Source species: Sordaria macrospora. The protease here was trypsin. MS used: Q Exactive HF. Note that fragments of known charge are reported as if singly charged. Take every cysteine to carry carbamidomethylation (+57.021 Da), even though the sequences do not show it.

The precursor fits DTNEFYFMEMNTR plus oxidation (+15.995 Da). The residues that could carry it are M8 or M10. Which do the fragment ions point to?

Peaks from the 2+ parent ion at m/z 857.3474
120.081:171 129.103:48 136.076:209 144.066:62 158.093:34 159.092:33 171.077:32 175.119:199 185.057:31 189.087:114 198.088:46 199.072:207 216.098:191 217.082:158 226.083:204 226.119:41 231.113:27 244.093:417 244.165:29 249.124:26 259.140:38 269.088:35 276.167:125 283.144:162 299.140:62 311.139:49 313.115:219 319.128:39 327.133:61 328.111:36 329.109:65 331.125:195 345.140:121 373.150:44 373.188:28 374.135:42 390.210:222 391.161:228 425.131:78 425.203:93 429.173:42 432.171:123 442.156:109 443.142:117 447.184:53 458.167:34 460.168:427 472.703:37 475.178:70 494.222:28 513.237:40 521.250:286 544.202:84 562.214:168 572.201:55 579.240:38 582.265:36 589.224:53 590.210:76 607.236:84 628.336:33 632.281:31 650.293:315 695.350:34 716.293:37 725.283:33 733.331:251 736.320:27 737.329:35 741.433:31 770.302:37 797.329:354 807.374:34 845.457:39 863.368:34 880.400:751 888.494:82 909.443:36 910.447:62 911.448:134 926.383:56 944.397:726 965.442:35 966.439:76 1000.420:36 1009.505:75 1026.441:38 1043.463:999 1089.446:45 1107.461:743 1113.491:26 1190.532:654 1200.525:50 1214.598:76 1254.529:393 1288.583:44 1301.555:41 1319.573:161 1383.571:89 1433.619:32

Judged by y4 at 521.250 and y5 at 650.293, the fit is to M8 and not to M10. The modification lies on M8, hence DTNEFYFM(+15.99)EMNTR.

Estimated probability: 99%
Fragment annotation: 120.08 immonium F; 136.08 immonium Y; 158.09 y1-NH3; 175.12 y1; 189.09 a2; 198.09 internal-TN-H2O; 199.07 b2-H2O; 216.10 internal-TN; 217.08 b2; 226.08 internal-NE-H2O; 244.09 internal-NE; 259.14 y2-NH3; 276.17 y2; 283.14 internal-FY-CO; 311.14 internal-FY; 313.12 b3-H2O; 327.13 internal-TNE-H2O; 331.13 b3; 345.14 internal-TNE; 373.15 internal-NEF-H2O; 390.21 y3; 391.16 internal-NEF; 432.17 a4; 442.16 b4-H2O; 443.14 b4-NH3; 460.17 b4; 472.70 y7++; 521.25 y4; 579.24 a5; 589.22 b5-H2O; 590.21 b5-NH3; 607.24 b5; 632.28 y5-H2O; 650.29 y5; 733.33 y6-CH4SO; 770.30 b6; 797.33 y6; 880.40 y7-CH4SO; 926.38 y7-H2O; 944.40 y7; 1043.46 y8-CH4SO; 1089.45 y8-H2O; 1107.46 y8; 1190.53 y9-CH4SO; 1254.53 y9; 1319.57 y10-CH4SO; 1383.57 y10; 1433.62 y11-CH4SO